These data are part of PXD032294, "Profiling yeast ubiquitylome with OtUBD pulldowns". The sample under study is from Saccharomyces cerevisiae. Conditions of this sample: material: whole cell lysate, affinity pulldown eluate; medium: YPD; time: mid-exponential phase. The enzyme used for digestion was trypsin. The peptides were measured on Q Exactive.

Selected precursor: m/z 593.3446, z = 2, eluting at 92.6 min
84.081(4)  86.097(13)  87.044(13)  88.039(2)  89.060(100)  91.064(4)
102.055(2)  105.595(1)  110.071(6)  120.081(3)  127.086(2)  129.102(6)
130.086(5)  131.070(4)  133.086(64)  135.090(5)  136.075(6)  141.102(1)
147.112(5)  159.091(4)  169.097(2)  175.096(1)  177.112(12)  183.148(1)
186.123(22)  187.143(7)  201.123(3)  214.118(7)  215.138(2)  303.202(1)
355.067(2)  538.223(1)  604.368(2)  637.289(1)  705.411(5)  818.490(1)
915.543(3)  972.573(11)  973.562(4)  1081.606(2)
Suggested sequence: NVGPITSLTVGK
Estimated confidence: near certain, 99%
Mods: none
Chemical formula: C52H92N14O17
Matched intensity: 25%
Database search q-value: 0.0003
Source protein: Protein CFT1 (CFT1, Q06632)
Protein positions: 507-518
Residues the ladder does not order: N1-V2, S7-T9, V10-G11
Assignments: 84.081 imm K-NH3, 86.097 imm L/I, 129.102 y1-H2O, 130.086 y1-NH3, 147.112 y1, 186.123 a2, 214.118 b2, 303.202 y3, 604.368 y6, 705.411 y7, 818.490 y8, 915.543 y9, 972.573 y10